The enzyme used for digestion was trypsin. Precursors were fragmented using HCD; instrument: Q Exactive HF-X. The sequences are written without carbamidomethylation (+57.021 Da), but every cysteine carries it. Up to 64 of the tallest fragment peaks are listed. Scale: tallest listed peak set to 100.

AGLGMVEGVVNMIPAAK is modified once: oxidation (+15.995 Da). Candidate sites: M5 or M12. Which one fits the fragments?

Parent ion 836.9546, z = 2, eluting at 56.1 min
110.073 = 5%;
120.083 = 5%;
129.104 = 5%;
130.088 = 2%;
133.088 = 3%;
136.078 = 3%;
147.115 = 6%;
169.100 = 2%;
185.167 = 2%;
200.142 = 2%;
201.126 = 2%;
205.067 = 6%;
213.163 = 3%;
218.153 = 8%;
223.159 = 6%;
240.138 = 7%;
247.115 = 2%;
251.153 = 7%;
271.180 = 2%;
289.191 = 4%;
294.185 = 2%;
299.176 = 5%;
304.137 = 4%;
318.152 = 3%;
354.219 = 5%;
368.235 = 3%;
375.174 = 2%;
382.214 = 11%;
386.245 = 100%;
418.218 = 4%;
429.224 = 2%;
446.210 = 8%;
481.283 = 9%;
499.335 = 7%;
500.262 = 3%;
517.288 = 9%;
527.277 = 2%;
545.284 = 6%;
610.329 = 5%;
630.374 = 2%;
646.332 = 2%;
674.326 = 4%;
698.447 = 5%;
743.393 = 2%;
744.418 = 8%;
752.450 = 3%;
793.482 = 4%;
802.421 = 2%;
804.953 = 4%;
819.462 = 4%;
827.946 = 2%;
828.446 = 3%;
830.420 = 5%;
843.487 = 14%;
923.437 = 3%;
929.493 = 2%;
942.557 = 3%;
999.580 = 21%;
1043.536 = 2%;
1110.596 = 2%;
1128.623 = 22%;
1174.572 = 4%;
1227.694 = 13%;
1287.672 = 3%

The modified site is M5, giving AGLGM(+15.99)VEGVVNMIPAAK. When tested against y8 at 843.487, y10 at 999.580 and y11 at 1128.623, the placement at M5 holds and the placement at M12 does not.

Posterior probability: 0.99
Matched peaks: y1-H2O 129.104; y1-NH3 130.088; y1 147.115; int(PA) 169.100; y2-H2O 200.142; y2-NH3 201.126; int(GM(+15.99)) 205.067; y2 218.153; int(PAA) 240.138; int(M(+15.99)V) 247.115; y3-H2O 271.180; y3 289.191; b4 299.176; int(GM(+15.99)V) 304.137; int(LGM(+15.99)) 318.152; y4-H2O 368.235; int(GLGM(+15.99)) 375.174; b5-CH4SO 382.214; y4 386.245; a5 418.218; b5 446.210; b6-CH4SO 481.283; y5 499.335; a6 517.288; b6-H2O 527.277; b6 545.284; b7-CH4SO 610.329; y6 630.374; a7 646.332; b7 674.326; y7 744.418; a9 802.421; precursor-CH4SO++ 804.953; precursor-H2O++ 827.946; precursor-NH3++ 828.446; b9 830.420; y8 843.487; b10 929.493; y9 942.557; y10 999.580; b11 1043.536; y11 1128.623; b12 1174.572; y12 1227.694; b13 1287.672